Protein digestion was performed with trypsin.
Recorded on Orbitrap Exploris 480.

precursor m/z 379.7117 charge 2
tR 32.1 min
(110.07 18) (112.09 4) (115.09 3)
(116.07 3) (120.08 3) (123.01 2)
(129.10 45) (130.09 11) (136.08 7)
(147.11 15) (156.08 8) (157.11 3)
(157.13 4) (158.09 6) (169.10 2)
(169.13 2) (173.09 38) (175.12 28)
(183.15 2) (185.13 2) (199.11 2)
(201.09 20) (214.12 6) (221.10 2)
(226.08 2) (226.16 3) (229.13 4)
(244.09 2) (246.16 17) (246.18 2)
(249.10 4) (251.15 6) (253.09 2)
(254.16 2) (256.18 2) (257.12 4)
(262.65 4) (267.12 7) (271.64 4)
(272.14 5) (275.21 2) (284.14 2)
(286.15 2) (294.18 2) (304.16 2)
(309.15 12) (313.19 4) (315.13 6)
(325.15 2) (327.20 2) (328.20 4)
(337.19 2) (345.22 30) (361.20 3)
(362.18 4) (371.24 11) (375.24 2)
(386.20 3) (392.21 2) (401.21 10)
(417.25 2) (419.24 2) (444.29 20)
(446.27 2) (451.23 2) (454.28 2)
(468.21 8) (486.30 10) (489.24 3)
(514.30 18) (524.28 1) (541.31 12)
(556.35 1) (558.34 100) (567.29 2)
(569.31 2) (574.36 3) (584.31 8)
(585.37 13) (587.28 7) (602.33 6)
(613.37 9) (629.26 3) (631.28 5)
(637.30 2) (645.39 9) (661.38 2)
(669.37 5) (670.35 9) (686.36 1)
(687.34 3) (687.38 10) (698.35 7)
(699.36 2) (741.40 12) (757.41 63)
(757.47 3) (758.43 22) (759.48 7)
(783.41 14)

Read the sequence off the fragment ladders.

Precursor: m/z 379.7117; charge: 2+; neutral mass: 757.409 Da.

y ions read from the C-terminal end; the starting point is water plus a proton (19.018):
y1 175.12: +156.10 = R
y2 246.16: +71.04 = A
y3 345.22: +99.06 = V
y4 444.29: +99.07 = V
y5 558.34: +114.05 = N
y6 687.38: +129.04 = E
From the end of the y ladder to the whole peptide (MH+): 71.04 = A

b series, N-terminal residue first, counted from a proton (1.007):
b2 201.09: +200.08 = a gap consistent with A + E
b3 315.13: +114.04 = N

The peptide AENVVAR is the match, with a theoretical mass of 757.408 Da.

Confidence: 99%
Matched peaks: Imm-R-NH3 at 112.09, y1-H2O at 157.11, y1-NH3 at 158.09, a2 at 173.09, y1 at 175.12, b2 at 201.09, y2-NH3 at 229.13, y2 at 246.16, NVV internal at 313.19, b3 at 315.13, y3-NH3 at 328.20, y3 at 345.22, y4 at 444.29, y5-NH3 at 541.31, y5 at 558.34, y6-H2O at 669.37, y6-NH3 at 670.35, y6 at 687.38